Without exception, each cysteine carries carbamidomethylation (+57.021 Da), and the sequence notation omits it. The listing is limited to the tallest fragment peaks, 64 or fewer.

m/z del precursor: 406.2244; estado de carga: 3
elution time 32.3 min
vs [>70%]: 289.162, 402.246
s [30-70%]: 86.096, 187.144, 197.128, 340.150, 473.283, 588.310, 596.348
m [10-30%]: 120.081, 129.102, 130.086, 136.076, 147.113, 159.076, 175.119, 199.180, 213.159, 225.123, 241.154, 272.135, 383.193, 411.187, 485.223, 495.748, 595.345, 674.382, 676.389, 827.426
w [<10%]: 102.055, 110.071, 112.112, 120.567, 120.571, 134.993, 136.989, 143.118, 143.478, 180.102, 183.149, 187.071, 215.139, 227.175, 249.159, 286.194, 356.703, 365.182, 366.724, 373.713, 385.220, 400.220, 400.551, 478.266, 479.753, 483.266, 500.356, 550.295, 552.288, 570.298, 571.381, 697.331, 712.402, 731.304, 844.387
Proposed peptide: LIYDSHEVIK
Confidence: high, 99%
Alternative assignments: none in contention
Modifications: none; Theoretical neutral mass: 1215.6499 Da; Backbone bonds with an ion: 6 of 9; Precursor neutral mass: 1215.651 Da; Residues whose order the peaks leave open: S5-H6, E7-I9
Peak labels: {"y1": 147.113, "y6": 712.402, "y6++": 356.703, "y7": 827.426, "y8++": 495.748, "y9++": 552.288, "b2": 227.175, "b6++": 365.182, "y1-H2O": 129.102, "y1-NH3": 130.086, "a2": 199.180, "prec-H2O+++": 400.220, "prec-NH3+++": 400.551, "Imm-L/I": 86.096, "Imm-E": 102.055, "Imm-H": 110.071, "Imm-Y": 136.076}

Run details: Proteins were cut into peptides with trypsin. The measurements were made on Orbitrap Ascend.